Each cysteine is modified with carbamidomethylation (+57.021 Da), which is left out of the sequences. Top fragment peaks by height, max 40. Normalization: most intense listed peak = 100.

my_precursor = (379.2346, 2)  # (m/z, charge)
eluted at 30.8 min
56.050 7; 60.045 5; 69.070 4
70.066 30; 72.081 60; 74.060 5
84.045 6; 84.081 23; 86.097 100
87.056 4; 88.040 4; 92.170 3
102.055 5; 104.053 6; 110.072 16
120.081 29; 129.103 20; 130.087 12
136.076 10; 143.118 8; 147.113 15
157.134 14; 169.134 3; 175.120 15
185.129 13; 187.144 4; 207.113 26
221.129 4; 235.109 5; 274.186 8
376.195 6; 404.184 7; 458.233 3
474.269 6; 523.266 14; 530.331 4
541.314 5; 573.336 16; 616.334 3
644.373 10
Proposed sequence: LAVAEVR
Probability correct: 0.98
Modifications: none; Chemical formula: C33H60N10O10; Precursor mass error: +6.9 ppm; Matched intensity: 47%; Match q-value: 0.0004; Source protein: Nucleoprotein TPR (Tpr, F6ZDS4); Residues: 848-854; Residues the ladder does not order: A4-E5
Annotation: 86.097 is imm. L/I; 72.081 is imm. V; 573.336 is y5; 175.120 is y1; 157.134 is a2; 185.129 is b2; 644.373 is y6; 274.186 is y2; 474.269 is y4; 84.045 is imm. E-H2O; 102.055 is imm. E

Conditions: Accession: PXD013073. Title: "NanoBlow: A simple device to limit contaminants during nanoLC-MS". The analysed material came from Mus musculus. Sample conditions: material: brain tryptic digest; dose: 100 ng peptide injected. Digested with trypsin. Spectra from Q Exactive, fragmentation method HCD.